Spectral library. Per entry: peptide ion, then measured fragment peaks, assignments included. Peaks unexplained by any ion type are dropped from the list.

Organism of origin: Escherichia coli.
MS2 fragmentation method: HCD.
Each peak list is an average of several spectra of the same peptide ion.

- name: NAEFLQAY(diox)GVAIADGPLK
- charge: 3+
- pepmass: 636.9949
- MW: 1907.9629
  940.552; 0.31 y10
  784.458; 0.78 y8
  713.421; 0.38 y7
  600.336; 1.00 y6
  575.283; 0.30 b5
  529.298; 0.26 y5
  462.196; 0.32 b4
  414.271; 0.83 y4
  357.252; 0.27 y3
  315.129; 0.51 b3
  270.107; 0.23 DGP internal
  228.134; 0.22 GVA internal
  186.087; 0.67 b2
  158.092; 0.41 a2
  147.113; 0.67 y1
  136.076; 0.59 imm Y
Certainty: almost certain, 99%

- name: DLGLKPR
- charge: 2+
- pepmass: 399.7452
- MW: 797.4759
  570.372; 0.95 y5
  553.345; 0.06 y5-NH3
  513.351; 0.13 y4
  342.232; 0.19 y6++
  286.138; 0.11 b3
  285.690; 0.32 y5++
  272.172; 0.24 y2
  257.179; 0.02 y4++
  255.145; 0.08 y2-NH3
  229.118; 0.15 b2
  201.124; 1.00 a2
  175.119; 0.40 y1
  158.093; 0.10 y1-NH3
  157.109; 0.03 y1-H2O
  112.087; 0.08 imm R-NH3
Certainty: almost certain, 98%

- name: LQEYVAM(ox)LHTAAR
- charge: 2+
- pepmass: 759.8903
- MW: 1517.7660
  686.347; 0.04 b6-H2O
  668.382; 0.33 y6
  555.299; 0.38 y5
  538.274; 0.05 y5-NH3
  534.256; 0.13 b4
  520.241; 0.05 QEYV internal
  517.229; 0.04 b4-NH3
  506.259; 0.09 a4
  463.218; 0.03 EYVA internal
  421.171; 0.10 QEY internal
  418.241; 0.19 y4
  403.161; 0.04 QEY-H2O internal
  392.181; 0.09 EYV internal
  374.169; 0.03 EYV-H2O internal
  371.192; 0.53 b3
  354.165; 0.07 b3-NH3
  334.178; 0.04 YVA internal
  317.194; 0.09 y3
  246.156; 0.05 y2
  242.150; 1.00 b2
  225.123; 0.29 b2-NH3
  214.154; 0.07 a2
  175.119; 0.16 y1
  136.075; 0.21 imm Y
  110.071; 0.08 imm H
  101.071; 0.05 imm Q
Certainty: almost certain, 99%

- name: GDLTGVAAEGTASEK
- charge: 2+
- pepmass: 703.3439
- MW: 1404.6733
  845.404; 0.13 y9-H2O
  774.364; 0.53 y8-H2O
  614.313; 0.13 b7
  596.303; 0.13 b7-H2O
  592.293; 1.00 y6
  543.277; 0.28 b6
  535.272; 0.21 y5
  525.266; 0.36 b6-H2O
  515.282; 0.26 a6
  444.205; 0.27 b5
  434.224; 0.33 y4
  426.196; 0.30 b5-H2O
  416.212; 0.13 y4-H2O
  387.187; 0.66 b4
  369.176; 0.34 b4-H2O
  363.187; 0.41 y3
  330.165; 0.42 DLT internal
  329.182; 0.15 TGVA internal
  329.144; 0.12 AAEG internal
  312.154; 0.27 DLT-H2O internal
  286.138; 0.75 b3
  276.155; 0.12 y2
  272.159; 0.10 LTG internal
  258.145; 0.54 a3
  254.149; 0.11 LTG-H2O internal
  173.056; 0.12 b2
  147.113; 0.40 y1
  130.086; 0.11 y1-NH3
  129.102; 0.43 y1-H2O
Certainty: highly likely, 90%
Other possibilities: GDLTGVAEAGTASEK, less likely, 10%

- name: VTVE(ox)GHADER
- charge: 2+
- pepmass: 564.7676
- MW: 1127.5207
  1029.453; 0.06 y9
  928.413; 0.32 y8
  910.405; 0.04 y8-H2O
  829.348; 0.31 y7
  811.330; 0.05 y7-H2O
  684.306; 0.14 y6
  627.284; 0.04 y5
  555.762; 0.07 precursor-H2O++
  515.240; 0.05 y9++
  506.224; 0.04 y9-H2O++
  490.225; 0.16 y4
  419.191; 0.05 y3
  415.182; 0.04 y7++
  406.173; 0.05 y7-H2O++
  342.659; 0.04 y6++
  324.129; 0.04 HAD internal
  314.144; 0.05 y5++
  304.162; 1.00 y2
  282.182; 0.31 b3-H2O
  201.124; 0.67 b2
  195.089; 0.03 GH internal
  183.113; 0.31 b2-H2O
  175.119; 0.54 y1
  173.129; 0.69 a2
  158.092; 0.03 y1-NH3
  112.088; 0.05 imm R-NH3
  110.072; 0.37 imm H
  102.055; 0.05 imm E
  84.045; 0.26 imm E-H2O
Certainty: almost certain, 99%